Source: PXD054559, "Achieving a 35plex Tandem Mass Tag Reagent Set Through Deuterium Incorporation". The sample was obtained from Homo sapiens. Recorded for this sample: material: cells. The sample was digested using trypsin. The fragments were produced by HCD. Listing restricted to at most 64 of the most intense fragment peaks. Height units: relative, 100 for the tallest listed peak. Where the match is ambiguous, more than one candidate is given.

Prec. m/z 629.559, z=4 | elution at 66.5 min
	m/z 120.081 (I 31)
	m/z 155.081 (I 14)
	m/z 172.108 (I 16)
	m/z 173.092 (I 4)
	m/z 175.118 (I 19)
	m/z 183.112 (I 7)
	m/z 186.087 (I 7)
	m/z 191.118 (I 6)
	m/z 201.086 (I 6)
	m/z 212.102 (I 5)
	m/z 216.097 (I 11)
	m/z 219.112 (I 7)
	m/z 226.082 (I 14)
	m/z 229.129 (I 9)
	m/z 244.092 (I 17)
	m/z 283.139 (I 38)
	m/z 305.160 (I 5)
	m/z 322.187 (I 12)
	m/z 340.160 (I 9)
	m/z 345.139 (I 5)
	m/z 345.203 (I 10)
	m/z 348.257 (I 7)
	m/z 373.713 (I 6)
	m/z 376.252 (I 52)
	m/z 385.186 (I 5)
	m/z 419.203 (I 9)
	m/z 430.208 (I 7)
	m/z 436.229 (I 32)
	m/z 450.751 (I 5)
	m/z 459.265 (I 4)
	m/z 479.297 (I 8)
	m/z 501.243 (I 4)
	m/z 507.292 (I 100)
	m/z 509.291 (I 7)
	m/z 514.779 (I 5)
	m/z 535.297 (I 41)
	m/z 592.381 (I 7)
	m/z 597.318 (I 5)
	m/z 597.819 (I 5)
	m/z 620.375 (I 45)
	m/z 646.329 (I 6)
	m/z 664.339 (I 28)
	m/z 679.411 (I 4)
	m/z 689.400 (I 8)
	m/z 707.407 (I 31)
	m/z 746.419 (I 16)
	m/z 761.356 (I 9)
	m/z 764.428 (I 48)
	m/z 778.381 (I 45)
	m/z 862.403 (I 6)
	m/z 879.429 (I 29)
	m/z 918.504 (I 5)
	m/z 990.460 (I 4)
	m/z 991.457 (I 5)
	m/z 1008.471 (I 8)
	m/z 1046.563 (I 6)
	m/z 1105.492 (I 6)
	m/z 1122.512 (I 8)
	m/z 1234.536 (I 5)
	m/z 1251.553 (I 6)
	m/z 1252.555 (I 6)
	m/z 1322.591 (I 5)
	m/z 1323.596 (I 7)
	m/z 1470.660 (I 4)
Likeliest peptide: [+304.2071]-AMLSGPGQFAENETNEVNFR (firm, 99%)
Modifications: a TMTpro tag on the N-terminus | Monoisotopic mass: 2514.2134 Da | Intensity explained: 90% | Cleavages seen: 18 of 19 | Protein match: Elongin-C (ELOC, Q15369) | Species: Homo sapiens | Order not fixed by the main ion series: P6-G7
Assignments: 120.081 -> immonium F, 155.081 -> internal GP, 173.092 -> internal AE-CO, 175.118 -> y1, 186.087 -> internal GQ, 191.118 -> internal FA-CO, 201.086 -> internal AE, 212.102 -> internal GPG, 216.097 -> internal TN, 219.112 -> internal FA, 226.082 -> internal EN-H2O, 244.092 -> internal EN, 283.139 -> internal PGQ, 305.160 -> y2-NH3, 322.187 -> y2, 340.160 -> internal GPGQ, 345.139 -> internal NET, 348.257 -> a1, 376.252 -> b1, 419.203 -> y3-NH3, 430.208 -> internal PGQF, 436.229 -> y3, 479.297 -> a2, 501.243 -> internal PGQFA, 507.292 -> b2, 535.297 -> y4, 592.381 -> a3, 620.375 -> b3, 646.329 -> y5-H2O, 664.339 -> y5, 679.411 -> a4, 689.400 -> b4-H2O, 707.407 -> b4, 746.419 -> b5-H2O, 761.356 -> y6-NH3, 764.428 -> b5, 778.381 -> y6, 862.403 -> y7-NH3, 879.429 -> y7, 918.504 -> b7, 990.460 -> y8-H2O, 991.457 -> y8-H2O iso1, 1008.471 -> y8, 1046.563 -> b8, 1105.492 -> y9-NH3, 1122.512 -> y9, 1234.536 -> y10-NH3, 1251.553 -> y10, 1252.555 -> y10 iso1, 1322.591 -> y11, 1323.596 -> y11 iso1